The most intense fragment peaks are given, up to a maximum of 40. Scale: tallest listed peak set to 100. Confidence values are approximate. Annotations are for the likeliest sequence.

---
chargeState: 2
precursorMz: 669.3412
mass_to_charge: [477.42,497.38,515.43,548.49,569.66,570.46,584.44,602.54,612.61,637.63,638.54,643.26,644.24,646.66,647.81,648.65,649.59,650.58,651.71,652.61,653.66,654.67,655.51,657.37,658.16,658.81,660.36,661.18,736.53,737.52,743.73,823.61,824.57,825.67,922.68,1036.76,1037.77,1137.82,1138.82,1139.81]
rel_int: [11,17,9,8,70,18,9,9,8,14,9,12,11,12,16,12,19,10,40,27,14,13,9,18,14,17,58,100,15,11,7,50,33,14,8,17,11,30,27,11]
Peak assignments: 477.42 [y4] | 548.49 [y5] | 649.59 [y6] | 736.53 [y7] | 823.61 [y8] | 922.68 [y9] | 1036.76 [y11] | 1137.82 [y12] | 569.66 [y12^2+] | 515.43 [b6] | 602.54 [b7] | 584.44 [b7-18] | 660.36 [p-18^2+] | 650.58 [y6 M+1] | 824.57 [y8 M+1] | 1037.77 [y11 M+1] | 1138.82 [y12 M+1]
Call: TVTGGVSSTAAMQK (prob. 0.99)
PTMs: none; Elemental formula: C54H96N16O21S; Error: +1.6 ppm

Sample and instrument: Sample: Selaginella moellendorffii. Conditions of this sample: run type: fraction series; material: green tissue; extract: native protein extract, size exclusion chromatography; fraction: SEC fraction 20. enzyme=trypsin. The instrument in this experiment was Orbitrap Fusion Lumos. Fragments were measured at unit resolution, so match them within 0.5 m/z.